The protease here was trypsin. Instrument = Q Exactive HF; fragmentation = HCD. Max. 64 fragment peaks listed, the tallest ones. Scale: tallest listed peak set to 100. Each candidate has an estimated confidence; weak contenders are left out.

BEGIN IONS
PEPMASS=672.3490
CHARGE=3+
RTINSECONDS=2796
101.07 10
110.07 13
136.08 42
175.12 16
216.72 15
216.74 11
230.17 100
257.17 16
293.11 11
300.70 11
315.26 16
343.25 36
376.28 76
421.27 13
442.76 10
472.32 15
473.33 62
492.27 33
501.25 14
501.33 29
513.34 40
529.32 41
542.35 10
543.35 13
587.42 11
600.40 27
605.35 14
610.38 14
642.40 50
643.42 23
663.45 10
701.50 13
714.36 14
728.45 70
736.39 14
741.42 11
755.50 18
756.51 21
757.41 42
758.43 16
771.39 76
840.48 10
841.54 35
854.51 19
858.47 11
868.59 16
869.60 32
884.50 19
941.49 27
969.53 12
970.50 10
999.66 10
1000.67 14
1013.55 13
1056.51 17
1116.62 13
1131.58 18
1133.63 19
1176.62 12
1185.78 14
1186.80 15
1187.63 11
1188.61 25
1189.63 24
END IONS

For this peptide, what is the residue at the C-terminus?
The residue is arginine (R).

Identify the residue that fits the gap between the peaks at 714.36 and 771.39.
The peaks are 57.03 apart, matching glycine (G) with residue mass 57.02.

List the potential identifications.
[TMT6plex]-LADLDTTDGLGNVYYR
Match confidence: confident

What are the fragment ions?
175.12 → y(1)
501.25 → y(3)
714.36 → y(5)
771.39 → y(6)
941.49 → y(8)
1056.51 → y(9)
343.25 → b(1)
529.32 → b(3)
642.40 → b(4)
858.47 → b(6)
1131.58 → b(9)
840.48 → b(6)-H2O
315.26 → a(1)
501.33 → a(3)
136.08 → immonium Y
230.17 → cleaved tag

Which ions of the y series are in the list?
y1, y3, y5, y6, y8 and y9.

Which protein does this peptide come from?
Nidogen-1 (Nid1, P08460), residues 18 to 33.